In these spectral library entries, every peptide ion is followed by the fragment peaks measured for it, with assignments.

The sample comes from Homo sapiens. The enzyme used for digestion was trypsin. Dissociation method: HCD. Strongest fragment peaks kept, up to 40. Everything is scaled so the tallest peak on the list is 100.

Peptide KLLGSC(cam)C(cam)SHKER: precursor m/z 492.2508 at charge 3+
(1122.463, 4.7)
(1120.474, 16.4) (y9)
(1063.439, 3.8) (y8)
(976.411, 5.6) (y7)
(816.385, 11.8) (y6)
(706.370, 9.3)
(673.823, 47.5) (y11^2)
(657.351, 3.6)
(656.360, 8.0)
(617.281, 100.0) (y10^2)
(608.277, 8.4) (y10-H2O^2)
(575.326, 5.5)
(569.320, 9.6) (y4)
(560.738, 60.5) (y9^2)
(551.730, 6.4) (y9-H2O^2)
(532.227, 14.5) (y8^2)
(488.711, 7.5) (y7^2)
(486.575, 22.4) (precursor-NH3^3)
(460.727, 9.5)
(452.218, 3.7)
(432.259, 15.4) (y3)
(427.206, 3.9)
(304.163, 7.9) (y2)
(285.162, 3.8) (y4^2)
(242.188, 8.1) (b2)
(227.178, 3.6) (int LL)
(225.161, 8.9) (b2-NH3)
(224.178, 6.4) (b2-H2O)
(199.182, 11.9) (int LL-CO)
(197.166, 18.4)
(181.140, 10.1)
(175.120, 15.2) (y1)
(171.114, 4.3) (int LG)
(137.117, 9.7)
(133.128, 4.6)
(133.043, 5.3) (imm C(cam))
(129.103, 99.3)
(110.072, 7.4) (imm H)
(104.054, 4.2)
(101.109, 6.0) (a1)
Probability: 0.99

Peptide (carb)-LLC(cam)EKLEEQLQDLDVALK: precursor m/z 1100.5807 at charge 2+
(1693.035, 18.6)
(1542.750, 17.8) (b12)
(1513.824, 35.1) (y13)
(1400.746, 50.4) (y12)
(1311.701, 18.0)
(1271.694, 33.8) (y11)
(1258.182, 17.4)
(1079.104, 24.6)
(1078.980, 17.6)
(1030.494, 27.7)
(994.478, 17.4)
(991.186, 18.2)
(912.451, 28.5) (b7-NH3)
(800.438, 36.2) (b6)
(775.676, 22.1)
(773.449, 18.5) (y7)
(757.431, 30.7)
(719.383, 26.2)
(658.415, 37.1) (y6)
(617.884, 25.6)
(545.331, 27.1) (y5)
(531.260, 21.9) (int LC(cam)EK)
(468.247, 21.7)
(430.303, 51.2) (y4)
(430.213, 18.0) (b3)
(418.177, 32.2) (int C(cam)EK)
(403.167, 32.7) (int LC(cam)E)
(331.234, 90.4) (y3)
(290.080, 56.2) (int C(cam)E)
(287.209, 18.1)
(274.122, 26.1) (int LC(cam))
(270.182, 37.1) (b2)
(260.198, 52.2) (y2)
(258.145, 18.7) (int EK)
(242.187, 23.5) (a2)
(240.135, 51.4) (int EK-H2O)
(157.097, 47.6) (b1)
(147.113, 32.8) (y1)
(130.086, 26.0) (y1-NH3)
(129.102, 100.0) (a1)
Probability: 0.99

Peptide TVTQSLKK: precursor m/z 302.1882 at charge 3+
(714.418, 3.8)
(704.429, 11.2) (y6)
(603.386, 10.4) (y5)
(586.361, 12.4) (y5-NH3)
(585.374, 5.2) (y5-H2O)
(576.336, 3.4)
(475.326, 40.7) (y4)
(412.221, 3.3) (b4-H2O)
(402.255, 5.6) (y7^2)
(393.248, 3.3) (y7-H2O^2)
(388.292, 5.6) (y3)
(357.712, 3.2)
(352.720, 31.8) (y6^2)
(343.715, 8.1) (y6-H2O^2)
(326.196, 17.6)
(317.190, 3.2)
(317.147, 3.3) (int TQS)
(313.684, 3.5)
(313.189, 5.7)
(311.172, 1.8)
(299.137, 4.6) (int TQS-H2O)
(296.183, 3.3) (precursor-H2O^3)
(293.684, 8.1) (y5-NH3^2)
(293.191, 6.7) (y5-H2O^2)
(281.836, 3.4)
(275.209, 17.3) (y2)
(257.198, 5.0) (y2-H2O)
(242.188, 5.8) (int LK)
(230.114, 16.1) (int TQ)
(202.108, 3.5)
(201.124, 12.2) (b2)
(195.077, 7.6)
(183.114, 2.0) (b2-H2O)
(173.129, 100.0) (a2)
(155.119, 6.6)
(147.113, 13.0) (y1)
(130.087, 9.8) (y1-NH3)
(129.103, 51.4) (y1-H2O)
(128.108, 12.2)
(119.082, 16.2)
Probability: 0.99

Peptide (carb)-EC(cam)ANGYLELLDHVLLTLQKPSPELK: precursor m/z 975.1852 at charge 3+
(1717.982, 14.1) (y15)
(1602.958, 16.7) (y14)
(1465.899, 16.9) (y13)
(1366.829, 44.9) (y12)
(1296.223, 15.0) (y23^2)
(1266.698, 11.7)
(1260.709, 25.2) (y22^2)
(1253.747, 27.0) (y11)
(1252.192, 10.2) (y22-NH3^2)
(1204.188, 42.0) (y21^2+i)
(1203.686, 25.7) (y21^2)
(1175.675, 18.6)
(1140.662, 33.6) (y10)
(1093.645, 34.4) (y19^2)
(1039.617, 15.7) (y9)
(1037.101, 20.3) (y18^2)
(972.578, 17.0) (y17^2)
(933.541, 11.5)
(926.528, 14.3) (y8)
(820.457, 12.6)
(801.983, 13.0) (y14^2)
(798.473, 24.6) (y7)
(670.378, 100.0) (y6)
(578.330, 11.8)
(575.188, 32.3) (b5)
(558.162, 10.6) (b5-NH3)
(486.293, 34.1) (y4)
(404.124, 14.8) (b3)
(346.118, 18.7) (int C(cam)AN)
(333.087, 53.9) (b2)
(313.115, 40.1)
(290.081, 13.9)
(260.197, 17.0) (y2)
(242.077, 40.2)
(232.075, 12.7) (int C(cam)A)
(204.080, 14.4) (int C(cam)A-CO)
(190.083, 11.0)
(173.056, 30.3) (b1)
(145.061, 11.8) (a1)
(133.043, 52.1) (imm C(cam))
Probability: 0.99